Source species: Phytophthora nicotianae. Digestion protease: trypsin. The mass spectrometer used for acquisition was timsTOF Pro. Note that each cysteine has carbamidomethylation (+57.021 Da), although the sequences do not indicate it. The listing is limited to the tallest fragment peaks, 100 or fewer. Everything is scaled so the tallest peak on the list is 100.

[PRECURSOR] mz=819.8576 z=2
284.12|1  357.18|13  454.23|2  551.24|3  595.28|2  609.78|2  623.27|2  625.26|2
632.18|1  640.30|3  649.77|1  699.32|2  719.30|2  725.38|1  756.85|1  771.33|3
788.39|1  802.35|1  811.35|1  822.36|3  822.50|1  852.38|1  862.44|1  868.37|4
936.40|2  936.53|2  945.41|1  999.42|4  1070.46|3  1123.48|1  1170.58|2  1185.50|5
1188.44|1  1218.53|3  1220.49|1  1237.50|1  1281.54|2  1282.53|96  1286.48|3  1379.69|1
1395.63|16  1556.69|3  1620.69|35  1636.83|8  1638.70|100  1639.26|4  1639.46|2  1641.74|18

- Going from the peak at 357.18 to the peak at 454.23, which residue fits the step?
  Spacing 97.05 -> proline (P), residue mass 97.05.

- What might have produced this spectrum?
  QDLPN[Deamidated]AM[Oxidation]SAAEMTDK, 85% / QDLPN[Deamidated]AMSAAEM[Oxidation]TDK, 10%
These differ only in where the modification sits.

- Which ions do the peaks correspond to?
  parent at 1638.70 | y12 at 1282.53 | y13 at 1395.63 | b3 at 357.18 | y11 at 1185.50 | y9 at 999.42 | y10 at 1070.46 | b6 at 640.30 | b5-H2O at 551.24 | y5 at 623.27 | b4 at 454.23 | parent-NH3++ at 811.35 | y8 at 852.38 | b9 at 945.41 | PN[Deamidated]A internal at 284.12

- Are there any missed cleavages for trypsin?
  No site was missed.

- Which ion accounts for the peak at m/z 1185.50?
  m/z 1185.50 represents y11, namely the last 11 residues (NAMSAAEMTDK), charge 1+.